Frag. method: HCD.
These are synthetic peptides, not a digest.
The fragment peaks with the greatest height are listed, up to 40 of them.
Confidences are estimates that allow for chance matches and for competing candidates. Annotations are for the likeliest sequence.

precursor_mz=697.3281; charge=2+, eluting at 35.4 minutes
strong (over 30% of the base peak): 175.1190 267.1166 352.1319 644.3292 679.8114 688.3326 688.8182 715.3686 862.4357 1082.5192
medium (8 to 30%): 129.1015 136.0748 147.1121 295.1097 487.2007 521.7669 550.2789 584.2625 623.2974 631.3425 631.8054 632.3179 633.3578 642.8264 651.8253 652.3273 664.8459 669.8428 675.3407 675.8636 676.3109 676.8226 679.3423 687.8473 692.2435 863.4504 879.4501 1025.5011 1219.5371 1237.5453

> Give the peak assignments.
175.12 is y1; 879.45 is y7; 521.77 is y8++; 550.28 is y9++; 631.81 is y10++; 295.11 is b2; 352.13 is b3; 1219.54 is b10; 644.33 is y5-NH3; 715.37 is y6-NH3; 862.44 is y7-NH3; 1025.50 is y8-NH3; 1082.52 is y9-NH3; 623.30 is y10-NH3++; 267.12 is a2; 688.33 is precursor-H2O++; 688.82 is precursor-NH3++; 136.07 is imm(Y)

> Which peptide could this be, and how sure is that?
- MYGYFAGLC(cam)RR - 0.99

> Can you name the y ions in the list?
y1, y7, y8, y9 and y10.

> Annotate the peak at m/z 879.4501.
The signal at m/z 879.4501 corresponds to y7, namely the last 7 residues (FAGLCRR), charge 1+.

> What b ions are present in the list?
b2, b3 and b10.